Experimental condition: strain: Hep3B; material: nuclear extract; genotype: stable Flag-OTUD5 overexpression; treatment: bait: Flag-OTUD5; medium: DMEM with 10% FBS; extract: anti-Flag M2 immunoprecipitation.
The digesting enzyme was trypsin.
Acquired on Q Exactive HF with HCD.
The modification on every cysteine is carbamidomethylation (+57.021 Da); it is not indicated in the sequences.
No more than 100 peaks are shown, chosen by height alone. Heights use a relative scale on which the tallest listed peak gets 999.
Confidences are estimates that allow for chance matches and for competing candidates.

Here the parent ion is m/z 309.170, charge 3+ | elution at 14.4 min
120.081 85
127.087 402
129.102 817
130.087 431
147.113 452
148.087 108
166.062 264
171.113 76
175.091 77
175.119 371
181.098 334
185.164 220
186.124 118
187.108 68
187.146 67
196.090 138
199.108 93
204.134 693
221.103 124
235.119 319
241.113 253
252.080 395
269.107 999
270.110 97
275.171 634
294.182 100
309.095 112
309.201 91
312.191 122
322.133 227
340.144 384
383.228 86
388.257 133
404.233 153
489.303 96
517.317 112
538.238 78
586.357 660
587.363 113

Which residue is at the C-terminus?
Lysine, i.e. K.

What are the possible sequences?
  AMHPTLAGK (confidence 99%)

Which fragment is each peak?
129.10 -> y1-H2O | 130.09 -> y1-NH3 | 147.11 -> y1 | 171.11 -> PT-CO internal | 175.09 -> a2 | 181.10 -> PT-H2O internal | 186.12 -> y2-H2O | 187.11 -> y2-NH3 | 199.11 -> PT internal | 204.13 -> y2 | 235.12 -> HP internal | 241.11 -> MH-CO internal | 269.11 -> MH internal | 270.11 -> MH internal 13C | 275.17 -> y3 | 294.18 -> PTL-H2O internal | 312.19 -> PTL internal | 322.13 -> b3-H2O | 340.14 -> b3 | 383.23 -> PTLA internal | 388.26 -> y4 | 489.30 -> y5 | 586.36 -> y6 | 587.36 -> y6 13C

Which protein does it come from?
Polyadenylate-binding protein 1 (PABPC1, P11940), residues 572 to 580; it is shared, with other genes numbering 1.